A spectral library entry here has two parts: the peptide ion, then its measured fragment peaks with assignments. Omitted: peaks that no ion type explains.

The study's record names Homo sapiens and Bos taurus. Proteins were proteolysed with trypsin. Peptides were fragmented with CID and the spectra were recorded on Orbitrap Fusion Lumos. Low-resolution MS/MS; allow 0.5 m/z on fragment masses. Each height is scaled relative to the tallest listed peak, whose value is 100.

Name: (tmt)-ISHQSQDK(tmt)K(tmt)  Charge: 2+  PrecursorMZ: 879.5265
    315.3:3.3 [a1+]
    343.2:6.7 [b1+]
    376.3:5.1 [y1+]
    430.3:5.4 [b2+]
    532.4:5.8 [y5++]
    567.4:7.0 [b3+]
    664.9:4.2 [y7++]
    695.4:14.9 [b4+]
    696.3:3.8 [b4+ 13C]
    708.4:16.0 [y8++]
    733.5:100.0 [y2+]
    734.5:33.3 [y2+ 13C]
    782.4:3.6 [b5+]
    831.4:5.3 [y3-NH3+]
    848.6:6.5 [y3+]
    870.4:5.4 [precursor-H2O++]
    910.5:5.3 [b6+]
    976.6:3.3 [y4+]
    1025.5:80.9 [b7+]
    1026.5:45.6 [b7+ 13C]
    1063.6:14.6 [y5+]
    1064.6:8.8 [y5+ 13C]
    1174.6:5.9 [y6-NH3+]
    1175.6:3.7 [y6-NH3+ 13C]
    1191.6:4.8 [y6+]
    1328.7:7.4 [y7+]
    1329.7:4.1 [y7+ 13C]
    1415.7:11.6 [y8+]
    1416.7:10.2 [y8+ 13C]
Estimated probability: 99%

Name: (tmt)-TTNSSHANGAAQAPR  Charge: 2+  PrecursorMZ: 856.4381
    331.2:19.8 [b1+]
    343.1:18.4 [y3+]
    542.3:27.9 [y5+]
    546.3:30.4 [b3+]
    585.8:25.4 [b10++]
    605.3:17.6 [a4+]
    621.2:23.1 [b11++]
    633.3:39.7 [b4+]
    670.3:54.7 [y7+]
    671.3:21.3 [y7+ 13C]
    685.3:44.5 [b12++]
    692.3:19.4 [a5+]
    702.3:21.0 [b5-H2O+]
    720.3:51.9 [b5+]
    720.8:35.2 [b13++]
    784.4:60.8 [y8+]
    785.4:31.9 [y8+ 13C]
    829.3:50.0 [a6+]
    839.4:100.0 [b6-H2O+]
    847.4:42.6 [precursor-H2O++]
    848.4:72.4 [precursor-NH3++]
    928.4:46.0 [b7+]
    929.4:21.1 [b7+ 13C]
    992.4:58.4 [y10+]
    993.4:46.6 [y10+ 13C]
    1042.5:26.9 [b8+]
    1079.5:51.9 [y11+]
    1080.5:27.0 [y11+ 13C]
    1166.5:42.9 [y12+]
    1167.5:28.1 [y12+ 13C]
    1170.5:25.4 [b10+]
    1241.5:17.5 [b11+]
    1280.5:33.5 [y13+]
    1281.5:20.0 [y13+ 13C]
    1369.6:27.6 [b12+]
    1370.6:25.3 [b12+ 13C]
    1381.5:39.6 [y14+]
    1382.5:29.4 [y14+ 13C]
    1440.6:27.4 [b13+]
    1441.5:21.1 [b13+ 13C]
Estimated probability: 99%